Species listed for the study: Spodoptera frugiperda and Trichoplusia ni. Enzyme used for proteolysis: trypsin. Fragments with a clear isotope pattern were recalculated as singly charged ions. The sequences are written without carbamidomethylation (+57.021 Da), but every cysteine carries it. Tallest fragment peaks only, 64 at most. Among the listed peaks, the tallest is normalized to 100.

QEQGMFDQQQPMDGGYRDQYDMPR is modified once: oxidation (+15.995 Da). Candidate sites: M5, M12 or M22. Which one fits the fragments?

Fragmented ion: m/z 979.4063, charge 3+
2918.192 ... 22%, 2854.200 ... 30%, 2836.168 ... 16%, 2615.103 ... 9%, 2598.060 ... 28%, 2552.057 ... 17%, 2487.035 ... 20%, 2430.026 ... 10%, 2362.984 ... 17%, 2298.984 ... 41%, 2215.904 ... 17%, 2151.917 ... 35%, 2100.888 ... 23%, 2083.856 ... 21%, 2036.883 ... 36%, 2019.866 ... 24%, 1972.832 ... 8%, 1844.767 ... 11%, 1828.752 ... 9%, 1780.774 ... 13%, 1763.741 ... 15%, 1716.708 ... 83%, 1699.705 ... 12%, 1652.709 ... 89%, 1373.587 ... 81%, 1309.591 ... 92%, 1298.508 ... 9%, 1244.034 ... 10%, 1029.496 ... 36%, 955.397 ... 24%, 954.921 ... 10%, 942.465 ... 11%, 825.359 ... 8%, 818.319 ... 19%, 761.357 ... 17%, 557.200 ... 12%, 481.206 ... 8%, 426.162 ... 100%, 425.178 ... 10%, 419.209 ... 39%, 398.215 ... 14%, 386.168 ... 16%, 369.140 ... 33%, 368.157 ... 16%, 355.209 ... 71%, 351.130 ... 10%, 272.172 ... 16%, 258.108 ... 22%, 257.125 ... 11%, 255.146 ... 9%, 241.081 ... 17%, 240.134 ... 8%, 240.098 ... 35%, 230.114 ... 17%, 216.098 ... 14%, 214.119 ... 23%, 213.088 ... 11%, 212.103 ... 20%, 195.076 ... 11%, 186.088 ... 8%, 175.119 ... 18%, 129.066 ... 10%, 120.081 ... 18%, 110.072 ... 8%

It is on M22, making the peptide QEQGMFDQQQPMDGGYRDQYDM(+15.99)PR. Placement on M22 fits y3 at 419.209, y6 at 825.359 and y11 at 1373.587; placement on M12 does not. Agreement with y3 at 419.209, y11 at 1373.587 and y14 at 1716.708 is found for M22 but not for M5.

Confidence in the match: 0.99
Marked peaks: 120.081 = imm(F); 175.119 = y1; 186.088 = internal QG; 230.114 = a2; 240.098 = b2-H2O; 241.081 = b2-NH3; 255.146 = y2-NH3; 257.125 = internal QQ; 258.108 = b2; 272.172 = y2; 355.209 = y3-CH4SO; 368.157 = b3-H2O; 369.140 = b3-NH3; 386.168 = b3; 419.209 = y3; 425.178 = b4-H2O; 426.162 = b4-NH3; 557.200 = b5-NH3; 761.357 = y6-CH4SO; 818.319 = b7-H2O; 825.359 = y6; 1309.591 = y11-CH4SO; 1373.587 = y11; 1652.709 = y14-CH4SO; 1716.708 = y14; 1780.774 = y15-CH4SO; 1844.767 = y15; 1972.832 = y16; 2036.883 = y17-CH4SO; 2083.856 = y17-NH3; 2100.888 = y17; 2151.917 = y18-CH4SO; 2215.904 = y18; 2298.984 = y19-CH4SO; 2362.984 = y19; 2430.026 = y20-CH4SO; 2487.035 = y21-CH4SO; 2615.103 = y22-CH4SO